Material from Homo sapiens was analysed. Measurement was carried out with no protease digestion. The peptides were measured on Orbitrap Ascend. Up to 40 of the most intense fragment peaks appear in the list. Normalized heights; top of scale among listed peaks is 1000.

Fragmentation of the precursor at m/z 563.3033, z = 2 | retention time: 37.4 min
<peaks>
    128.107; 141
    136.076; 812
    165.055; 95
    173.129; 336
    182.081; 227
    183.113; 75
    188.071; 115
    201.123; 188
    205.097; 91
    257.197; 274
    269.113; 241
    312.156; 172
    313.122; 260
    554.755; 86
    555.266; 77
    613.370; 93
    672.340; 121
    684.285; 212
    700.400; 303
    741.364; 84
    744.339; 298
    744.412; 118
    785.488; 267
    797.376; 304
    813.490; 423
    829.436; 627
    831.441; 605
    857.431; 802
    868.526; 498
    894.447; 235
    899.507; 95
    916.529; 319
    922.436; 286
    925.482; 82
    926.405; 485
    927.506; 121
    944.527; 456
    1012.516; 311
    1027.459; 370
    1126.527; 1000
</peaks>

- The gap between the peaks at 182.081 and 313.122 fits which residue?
  The residue matching the gap of 131.041 is methionine (M), residue mass 131.040.

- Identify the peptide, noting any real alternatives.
  ISKKDQIMY - firm, 99%

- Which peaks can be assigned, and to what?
  182.081 y1; 313.122 y2; 925.482 y7; 1012.516 y8; 201.123 b2; 700.400 b6; 813.490 b7; 944.527 b8; 183.113 b2-18; 927.506 b8-17; 173.129 a2; 785.488 a7; 916.529 a8; 136.076 imm(Y)